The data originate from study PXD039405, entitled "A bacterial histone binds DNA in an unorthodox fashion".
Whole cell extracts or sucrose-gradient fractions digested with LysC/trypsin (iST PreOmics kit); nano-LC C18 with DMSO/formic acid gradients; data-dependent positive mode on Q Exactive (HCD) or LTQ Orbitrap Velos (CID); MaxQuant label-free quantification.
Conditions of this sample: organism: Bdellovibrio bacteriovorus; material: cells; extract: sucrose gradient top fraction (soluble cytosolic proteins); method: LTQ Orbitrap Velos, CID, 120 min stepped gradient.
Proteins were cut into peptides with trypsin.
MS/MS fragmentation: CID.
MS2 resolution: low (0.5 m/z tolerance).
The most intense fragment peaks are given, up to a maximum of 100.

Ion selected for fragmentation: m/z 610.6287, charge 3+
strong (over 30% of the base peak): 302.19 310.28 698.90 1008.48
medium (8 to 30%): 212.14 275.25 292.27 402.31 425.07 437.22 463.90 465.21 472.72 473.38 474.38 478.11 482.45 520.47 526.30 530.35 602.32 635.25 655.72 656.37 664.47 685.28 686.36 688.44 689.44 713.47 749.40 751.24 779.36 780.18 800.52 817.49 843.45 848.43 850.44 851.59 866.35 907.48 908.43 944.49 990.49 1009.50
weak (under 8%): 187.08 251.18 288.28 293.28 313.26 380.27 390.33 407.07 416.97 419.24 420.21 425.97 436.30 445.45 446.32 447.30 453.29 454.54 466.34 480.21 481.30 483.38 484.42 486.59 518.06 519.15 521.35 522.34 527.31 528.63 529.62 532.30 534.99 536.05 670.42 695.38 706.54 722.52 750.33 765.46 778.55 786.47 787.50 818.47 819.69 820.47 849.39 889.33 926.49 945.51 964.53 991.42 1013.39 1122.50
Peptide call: RFDTDSGSFENAIDKK
Confidence: confident, 99%
Chemical formula: C78H120N22O29
Theoretical neutral mass: 1828.8592 Da
Cleavages seen: 8 of 15
Source protein: DUF2066 domain-containing protein (Bd2077, Q6MLD5)
Protein positions: 262-277
Taxon: Bdellovibrio bacteriovorus
Observed mass: 1828.864 Da
Order not shown by the fragments: R1-D3, T4-D5, S6-G7, N11-A12, I13-D14
Fragment ions:
275.25  y2+
688.44  y6+
817.49  y7+
964.53  y8+
526.30  y9++
706.54  y13++
419.24  b3+
635.25  b5+
779.36  b7+
866.35  b8+
1013.39  b9+
664.47  b12++
778.55  b14++
670.42  y6-H2O+
689.44  y6+ isotope
818.47  y7+ isotope